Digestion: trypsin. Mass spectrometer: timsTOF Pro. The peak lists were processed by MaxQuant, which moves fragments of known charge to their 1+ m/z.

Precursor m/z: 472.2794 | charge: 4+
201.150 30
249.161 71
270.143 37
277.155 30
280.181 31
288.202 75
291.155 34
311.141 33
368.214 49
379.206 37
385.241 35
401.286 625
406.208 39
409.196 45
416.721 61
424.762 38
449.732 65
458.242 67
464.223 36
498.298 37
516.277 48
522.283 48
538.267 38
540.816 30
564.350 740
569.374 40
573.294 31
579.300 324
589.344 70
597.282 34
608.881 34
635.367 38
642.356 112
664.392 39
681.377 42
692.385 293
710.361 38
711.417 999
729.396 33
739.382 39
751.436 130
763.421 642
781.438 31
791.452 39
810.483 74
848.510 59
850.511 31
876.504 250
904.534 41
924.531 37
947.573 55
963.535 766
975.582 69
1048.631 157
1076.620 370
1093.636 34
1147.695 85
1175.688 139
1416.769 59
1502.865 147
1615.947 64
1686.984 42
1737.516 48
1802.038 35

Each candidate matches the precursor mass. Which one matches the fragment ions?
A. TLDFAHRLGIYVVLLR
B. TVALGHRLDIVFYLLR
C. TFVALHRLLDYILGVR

The answer is TVALGHRLDIVFYLLR, option B. A count of matched b and y ions gives 3 for A, 14 for B and 0 for C.

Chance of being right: 99%
Labelled peaks: 288.20 is y2 | 401.29 is y3 | 201.15 is y3^2+ | 564.35 is y4 | 711.42 is y5 | 810.48 is y6 | 751.44 is y12^2+ | 385.24 is b4 | 368.21 is b7^2+ | 848.51 is b8 | 424.76 is b8^2+ | 963.54 is b9 | 1076.62 is b10 | 1175.69 is b11 | 791.45 is b14-NH3^2+ | 1048.63 is a10 | 1147.70 is a11 | 249.16 is int(YL-CO) | 277.16 is int(YL) | 311.14 is int(FY) | 379.21 is int(ALGH)